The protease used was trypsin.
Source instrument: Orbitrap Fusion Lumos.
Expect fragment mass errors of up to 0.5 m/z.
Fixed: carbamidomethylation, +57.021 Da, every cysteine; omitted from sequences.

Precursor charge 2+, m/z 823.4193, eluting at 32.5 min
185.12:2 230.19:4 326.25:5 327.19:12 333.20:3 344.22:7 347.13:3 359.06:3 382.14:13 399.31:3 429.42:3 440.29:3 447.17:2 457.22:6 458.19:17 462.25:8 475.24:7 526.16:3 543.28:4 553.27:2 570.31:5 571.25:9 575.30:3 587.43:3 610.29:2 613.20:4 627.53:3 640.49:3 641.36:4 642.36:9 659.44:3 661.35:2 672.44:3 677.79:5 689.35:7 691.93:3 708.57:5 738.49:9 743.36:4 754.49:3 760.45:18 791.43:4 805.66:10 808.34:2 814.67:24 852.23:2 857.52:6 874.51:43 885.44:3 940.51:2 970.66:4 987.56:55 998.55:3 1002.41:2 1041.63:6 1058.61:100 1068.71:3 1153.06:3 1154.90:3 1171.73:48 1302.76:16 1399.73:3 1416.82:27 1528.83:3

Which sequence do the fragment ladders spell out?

The neutral mass of the precursor (m/z 823.4193, 2+) is 1644.824 Da.

y ions, from the C-terminus, starting at water plus a proton (19.018):
y ion 333.20: +314.18 = a gap consistent with K/Q + W
y ion 462.25: +129.05 = E
y ion 575.30: +113.05 = L/I
y ion 689.35: +114.05 = N
y ion 760.45: +71.10 = A
y ion 874.51: +114.06 = N
y ion 987.56: +113.05 = L/I
y ion 1058.61: +71.05 = A
y ion 1171.73: +113.12 = L/I
y ion 1302.76: +131.03 = M
y ion 1416.82: +114.06 = N
Remainder from the last y ion to MH+: 229.01 = a gap consistent with D + N, or K/Q + T

b ions, from the N-terminus, starting at a proton (1.007):
b2 230.19: +229.18 = a gap consistent with D + N, or K/Q + T
b3 344.22: +114.03 = N
b4 475.24: +131.02 = M
b6 659.44: +184.20 = a gap consistent with A + L/I, or P + S

The steps fix <229.18>NMLALNANLE<314.18>, where a mass stands for residues that they leave open. L stands for leucine or isoleucine, which have the same mass.

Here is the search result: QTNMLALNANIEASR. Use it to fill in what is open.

229.18 = QT (calculated 229.106)
314.18 = ASR (calculated 314.170)
Calculated mass 1644.825 Da; observed 1644.824 Da.

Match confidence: 99%
Peak identities:
b2	230.19
b3-H2O	326.25
b3-NH3	327.19
y3	333.20
b3	344.22
a4	447.17
b4-H2O	457.22
b4-NH3	458.19
y4	462.25
b4	475.24
b5-H2O	570.31
b5-NH3	571.25
y5	575.30
b6-H2O	641.36
b6-NH3	642.36
b6	659.44
y6-NH3	672.44
y6	689.35
y7-NH3	743.36
b7-H2O	754.49
y7	760.45
p-H2O++	814.67
y8-NH3	857.52
y8	874.51
b9-NH3	940.51
y9	987.56
y10-NH3	1041.63
y10	1058.61
y11	1171.73
y12	1302.76
y13-NH3	1399.73
y13	1416.82